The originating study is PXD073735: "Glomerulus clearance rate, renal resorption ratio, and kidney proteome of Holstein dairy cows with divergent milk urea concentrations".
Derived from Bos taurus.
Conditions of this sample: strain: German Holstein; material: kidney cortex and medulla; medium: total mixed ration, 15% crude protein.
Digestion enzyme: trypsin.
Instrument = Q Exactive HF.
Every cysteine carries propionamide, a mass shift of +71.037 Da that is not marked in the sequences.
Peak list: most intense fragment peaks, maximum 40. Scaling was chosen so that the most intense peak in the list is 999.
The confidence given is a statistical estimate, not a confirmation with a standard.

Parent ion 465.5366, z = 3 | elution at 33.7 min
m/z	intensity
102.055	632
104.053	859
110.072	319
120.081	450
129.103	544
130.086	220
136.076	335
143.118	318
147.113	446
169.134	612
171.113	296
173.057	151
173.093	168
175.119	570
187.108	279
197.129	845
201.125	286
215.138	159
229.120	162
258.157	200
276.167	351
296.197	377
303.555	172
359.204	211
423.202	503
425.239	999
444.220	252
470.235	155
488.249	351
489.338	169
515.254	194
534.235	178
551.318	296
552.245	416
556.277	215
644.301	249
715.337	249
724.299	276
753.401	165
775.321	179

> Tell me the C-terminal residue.
Arginine, i.e. R.

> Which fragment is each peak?
175.119 = y1 +R; 276.167 = y2 +T; 423.202 = y3 +M(ox); 552.245 = y4 +E; 724.299 = y6 +GD; 197.129 = b2 +PV; 296.197 = b3 +V; 425.239 = b4 +E; 556.277 = b5 +M; 258.157 = y2-18; 359.204 = y3-64; 488.249 = y4-64; 534.235 = y4-18; 775.321 = y7-64; 169.134 = a2; 173.057 = int. DG; 201.125 = int. VE-28; 229.120 = int. VE; 102.055 = E immonium; 104.053 = M immonium

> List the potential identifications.
- PVVEMDGDEM(ox)TR, confident

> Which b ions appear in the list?
b2, b3, b4 and b5.

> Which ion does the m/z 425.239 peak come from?
What appears at m/z 425.239 is b4, namely the first 4 residues (PVVE), charge 1+.

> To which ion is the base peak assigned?
What appears at m/z 425.239 is b4, namely the first 4 residues (PVVE), charge 1+.